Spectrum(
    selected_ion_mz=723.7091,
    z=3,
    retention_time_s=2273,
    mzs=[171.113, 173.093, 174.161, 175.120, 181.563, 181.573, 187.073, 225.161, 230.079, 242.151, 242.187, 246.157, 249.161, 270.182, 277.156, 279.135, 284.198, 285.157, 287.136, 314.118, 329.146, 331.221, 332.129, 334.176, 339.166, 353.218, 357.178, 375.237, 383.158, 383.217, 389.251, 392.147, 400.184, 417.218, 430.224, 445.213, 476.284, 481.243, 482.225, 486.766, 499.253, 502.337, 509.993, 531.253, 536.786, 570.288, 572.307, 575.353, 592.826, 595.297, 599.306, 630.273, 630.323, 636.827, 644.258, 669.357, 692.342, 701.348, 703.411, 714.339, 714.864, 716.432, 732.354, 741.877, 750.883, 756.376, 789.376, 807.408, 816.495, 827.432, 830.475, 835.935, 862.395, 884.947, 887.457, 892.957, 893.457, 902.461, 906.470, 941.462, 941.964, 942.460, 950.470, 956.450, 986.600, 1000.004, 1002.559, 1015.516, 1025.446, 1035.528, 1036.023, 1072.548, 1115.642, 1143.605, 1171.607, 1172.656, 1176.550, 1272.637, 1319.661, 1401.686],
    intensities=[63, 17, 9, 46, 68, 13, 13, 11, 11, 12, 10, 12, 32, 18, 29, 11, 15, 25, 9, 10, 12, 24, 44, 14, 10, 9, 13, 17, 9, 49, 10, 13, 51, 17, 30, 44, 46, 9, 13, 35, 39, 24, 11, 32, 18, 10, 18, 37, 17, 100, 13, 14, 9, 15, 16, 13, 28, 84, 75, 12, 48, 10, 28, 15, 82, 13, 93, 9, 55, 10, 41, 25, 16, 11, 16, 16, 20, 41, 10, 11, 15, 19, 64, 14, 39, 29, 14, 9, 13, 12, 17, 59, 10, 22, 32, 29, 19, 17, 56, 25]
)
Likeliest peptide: VAVDNK(+42.01)VEEAK(+42.01)IGHPDHAR
Estimated probability: 0.90
Molecular formula: C93H149N29O31 | Calculated monoisotopic mass: 2168.0974 Da | Precursor error: +3.7 ppm | Cleavages seen: 17 of 18 | Organism: Saccharomyces cerevisiae | Observed mass: 2168.105 Da
Fragment annotation: 595.30 (y5), 789.38 (y7), 701.35 (y12^2), 750.88 (y13^2), 950.47 (y16^2), 171.11 (b2), 400.18 (DNK(+42.01) internal), 383.22 (y3), 175.12 (y1), 902.46 (y8), 499.25 (b5), 1000.00 (y17^2), 692.34 (y12-H2O^2), 732.35 (y6), 1401.69 (y12), 835.94 (y14^2), 285.16 (NK(+42.01) internal), 1143.61 (y10), 893.46 (y15^2+i), 942.46 (y16-NH3^2+i), 572.31 (y10^2), 536.79 (y9^2), 270.18 (b3), 1272.64 (y11), 1036.02 (y18^2+i), 892.96 (y15^2), 636.83 (y11^2), 941.96 (y16-NH3^2), 284.20 (K(+42.01)I internal), 741.88 (y13-H2O^2), 669.36 (b6), 482.23 (b5-NH3), 246.16 (y2), 329.15 (VDN internal), 1035.53 (y18^2), 714.34 (y6-H2O), 242.15 (AK(+42.01) internal), 884.95 (b16-H2O^2), 230.08 (DN internal), 941.46 (y16-H2O^2), 827.43 (b15-H2O^2), 242.19 (a3), 481.24 (b5-H2O)

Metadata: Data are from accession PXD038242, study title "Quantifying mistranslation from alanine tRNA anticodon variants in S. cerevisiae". Sample from Saccharomyces cerevisiae. Experimental condition: material: cells; medium: medium lacking leucine and uracil. For digestion, trypsin was used. The measurements used Orbitrap Eclipse as the mass spectrometer and HCD for fragmentation.